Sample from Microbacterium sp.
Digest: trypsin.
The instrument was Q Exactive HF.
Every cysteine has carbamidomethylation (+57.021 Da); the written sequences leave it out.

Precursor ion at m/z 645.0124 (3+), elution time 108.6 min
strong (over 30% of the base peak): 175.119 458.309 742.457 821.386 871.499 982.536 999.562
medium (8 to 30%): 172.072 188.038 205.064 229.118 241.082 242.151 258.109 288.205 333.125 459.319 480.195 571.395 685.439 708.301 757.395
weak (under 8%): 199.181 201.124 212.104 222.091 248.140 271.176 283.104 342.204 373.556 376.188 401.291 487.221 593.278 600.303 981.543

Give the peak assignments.
175.12 y1, 288.21 y2, 401.29 y3, 458.31 y4, 571.40 y5, 685.44 y6, 742.46 y7, 871.50 y8, 999.56 y9, 205.06 b2, 333.13 b3, 480.20 b4, 593.28 b5, 708.30 b6, 821.39 b7, 271.18 y2-NH3, 981.54 y9-H2O, 982.54 y9-NH3, 757.40 b7-CH4SO, 172.07 int GN, 201.12 int LD-CO, 229.12 int LD, 242.15 int IQ, 258.11 int QE, 342.20 int LDL, 376.19 int FLD

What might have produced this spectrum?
{"GM[Oxidation]QFLDLIQEGNLGLIR": "high, 99%"}

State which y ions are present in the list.
y1, y2, y3, y4, y5, y6, y7, y8 and y9.

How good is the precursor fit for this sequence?
Referenced to the computed m/z of 645.0119, the error is +0.8 ppm.

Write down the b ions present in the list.
b2, b3, b4, b5, b6 and b7.